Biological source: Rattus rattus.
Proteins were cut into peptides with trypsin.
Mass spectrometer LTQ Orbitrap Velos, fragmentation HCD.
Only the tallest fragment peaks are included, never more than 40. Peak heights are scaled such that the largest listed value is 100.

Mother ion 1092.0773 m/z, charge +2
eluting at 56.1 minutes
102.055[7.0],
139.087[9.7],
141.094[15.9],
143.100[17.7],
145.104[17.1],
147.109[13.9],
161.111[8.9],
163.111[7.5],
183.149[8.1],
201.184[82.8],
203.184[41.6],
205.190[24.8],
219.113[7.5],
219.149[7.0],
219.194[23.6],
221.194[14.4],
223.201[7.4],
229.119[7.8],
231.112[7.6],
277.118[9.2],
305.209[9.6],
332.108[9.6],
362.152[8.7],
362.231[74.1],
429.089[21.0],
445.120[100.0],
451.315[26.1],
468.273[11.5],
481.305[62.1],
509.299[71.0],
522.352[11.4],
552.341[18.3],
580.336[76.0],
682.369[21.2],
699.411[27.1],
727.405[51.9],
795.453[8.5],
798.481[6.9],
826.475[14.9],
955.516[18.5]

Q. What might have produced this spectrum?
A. {"(itraq8)-GFAFVEFESEDVAK(itraq8)": "confident"}

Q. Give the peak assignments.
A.
580.336	b3
362.231	b1
509.299	b2
481.305	a2
727.405	b4
699.411	a4
451.315	y1
955.516	b6
552.341	a3
826.475	b5
522.352	y2
332.108	internal SED
305.209	tag ion
277.118	internal EF
229.119	internal VE
219.113	internal FA
102.055	immonium E
798.481	a5

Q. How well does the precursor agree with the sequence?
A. theoretical_mz=1092.0777; error=-0.3 ppm.

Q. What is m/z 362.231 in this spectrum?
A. The ion observed at m/z 362.231 is b1. It represents the first residue (G), charge 1+.